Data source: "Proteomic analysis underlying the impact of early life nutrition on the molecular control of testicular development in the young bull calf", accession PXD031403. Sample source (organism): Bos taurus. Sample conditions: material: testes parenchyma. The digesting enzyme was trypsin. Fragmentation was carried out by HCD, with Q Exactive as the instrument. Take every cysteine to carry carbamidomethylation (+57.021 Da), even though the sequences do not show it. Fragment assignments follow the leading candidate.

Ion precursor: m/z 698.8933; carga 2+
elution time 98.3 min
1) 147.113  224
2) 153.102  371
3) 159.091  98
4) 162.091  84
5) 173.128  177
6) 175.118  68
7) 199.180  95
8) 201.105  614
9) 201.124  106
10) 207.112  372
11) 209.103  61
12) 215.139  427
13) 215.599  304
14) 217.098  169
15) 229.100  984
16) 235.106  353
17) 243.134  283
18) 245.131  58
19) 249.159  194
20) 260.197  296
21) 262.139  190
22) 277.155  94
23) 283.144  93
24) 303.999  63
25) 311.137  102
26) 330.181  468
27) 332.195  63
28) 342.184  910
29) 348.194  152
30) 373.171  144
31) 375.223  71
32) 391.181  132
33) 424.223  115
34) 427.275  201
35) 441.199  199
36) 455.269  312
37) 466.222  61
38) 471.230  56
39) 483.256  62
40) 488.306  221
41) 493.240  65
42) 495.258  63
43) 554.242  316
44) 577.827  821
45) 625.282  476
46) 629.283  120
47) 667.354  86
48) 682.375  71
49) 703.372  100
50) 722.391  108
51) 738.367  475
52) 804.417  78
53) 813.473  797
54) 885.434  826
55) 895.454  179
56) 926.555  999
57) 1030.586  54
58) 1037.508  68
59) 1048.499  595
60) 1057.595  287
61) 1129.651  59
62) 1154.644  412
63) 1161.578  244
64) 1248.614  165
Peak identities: 147.113: y1 +K, 260.197: y2 +L, 375.223: y3 +D, 488.306: y4 +L, 813.473: y7 +IPD, 926.555: y8 +I, 1057.595: y9 +M, 1154.644: y10 +P, 577.827: y10++, 243.134: b2 +LE, 471.230: b4 +PM, 682.375: y6-H2O, 342.184: y6-NH3++, 455.269: y8-NH3++, 215.139: a2, 441.199: int. PDLD
Candidate: LEPMIIPDLDLK
Probability: 0.99
Elemental formula: C64H109N13O19S; Calculated monoisotopic mass: 1395.7683 Da; Matched intensity: 39%; Stretches of unproven order: L1-E2, I6-D8